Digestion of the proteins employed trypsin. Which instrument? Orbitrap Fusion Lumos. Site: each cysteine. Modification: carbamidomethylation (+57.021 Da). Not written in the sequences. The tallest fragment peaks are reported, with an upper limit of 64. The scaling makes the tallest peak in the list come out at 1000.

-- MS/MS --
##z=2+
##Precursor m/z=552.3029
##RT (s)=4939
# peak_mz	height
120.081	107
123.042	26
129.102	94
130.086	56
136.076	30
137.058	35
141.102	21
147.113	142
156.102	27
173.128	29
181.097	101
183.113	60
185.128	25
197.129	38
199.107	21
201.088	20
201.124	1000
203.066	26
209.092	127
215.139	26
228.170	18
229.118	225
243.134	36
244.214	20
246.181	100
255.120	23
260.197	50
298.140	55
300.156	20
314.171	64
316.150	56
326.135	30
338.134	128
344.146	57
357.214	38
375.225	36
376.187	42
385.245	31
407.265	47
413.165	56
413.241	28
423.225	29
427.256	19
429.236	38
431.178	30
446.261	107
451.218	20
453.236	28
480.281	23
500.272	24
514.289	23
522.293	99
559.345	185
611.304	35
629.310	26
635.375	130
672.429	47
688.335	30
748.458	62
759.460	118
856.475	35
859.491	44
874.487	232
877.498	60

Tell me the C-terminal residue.
Lysine (K).

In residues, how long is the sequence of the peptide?
Its length is 9 residues.

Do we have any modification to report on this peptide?
No reportable modification.

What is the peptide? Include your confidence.
EPELLDFLK
Estimated confidence: 99%
Other candidates: none

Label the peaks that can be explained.
120.081 -> imm. F | 129.102 -> y1-H2O | 130.086 -> y1-NH3 | 147.113 -> y1 | 199.107 -> a2 | 209.092 -> b2-H2O | 260.197 -> y2 | 338.134 -> b3-H2O | 376.187 -> LDF internal | 407.265 -> y3 | 451.218 -> b4-H2O | 522.293 -> y4 | 635.375 -> y5 | 748.458 -> y6 | 859.491 -> y7-H2O | 877.498 -> y7

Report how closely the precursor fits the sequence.
Calculation gives m/z 552.3028, hence an error of +0.2 ppm.